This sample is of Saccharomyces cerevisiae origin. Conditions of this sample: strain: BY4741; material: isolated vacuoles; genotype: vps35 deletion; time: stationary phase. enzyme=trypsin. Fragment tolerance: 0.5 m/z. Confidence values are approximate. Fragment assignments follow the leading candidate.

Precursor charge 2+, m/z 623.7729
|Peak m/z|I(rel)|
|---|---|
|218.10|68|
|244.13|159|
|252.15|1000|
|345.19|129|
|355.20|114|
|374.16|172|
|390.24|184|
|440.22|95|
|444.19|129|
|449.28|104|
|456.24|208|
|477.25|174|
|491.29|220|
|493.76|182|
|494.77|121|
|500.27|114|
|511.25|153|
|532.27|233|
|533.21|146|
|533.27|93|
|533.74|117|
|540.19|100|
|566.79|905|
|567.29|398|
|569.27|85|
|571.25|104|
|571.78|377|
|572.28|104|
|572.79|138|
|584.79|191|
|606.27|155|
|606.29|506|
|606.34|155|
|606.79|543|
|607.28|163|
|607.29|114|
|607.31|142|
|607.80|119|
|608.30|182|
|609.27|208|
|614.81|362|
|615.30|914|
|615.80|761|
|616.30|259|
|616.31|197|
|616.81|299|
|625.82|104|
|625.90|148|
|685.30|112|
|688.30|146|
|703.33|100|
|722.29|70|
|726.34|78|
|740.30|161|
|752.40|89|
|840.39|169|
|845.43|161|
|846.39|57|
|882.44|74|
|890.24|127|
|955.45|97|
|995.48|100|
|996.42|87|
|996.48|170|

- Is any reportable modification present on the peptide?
  The answer is no.

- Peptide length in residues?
  The peptide has 10 residues.

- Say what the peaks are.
  390.24 y3; 491.29 y4; 752.40 y6; 995.48 y8; 566.79 y9 2+; 252.15 b2; 609.27 b5; 477.25 b4-H2O; 840.39 b7-NH3; 614.81 precursor-H2O 2+

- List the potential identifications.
  NHNENFTNEK, firm, 99%

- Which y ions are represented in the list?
  y3, y4, y6, y8 and y9.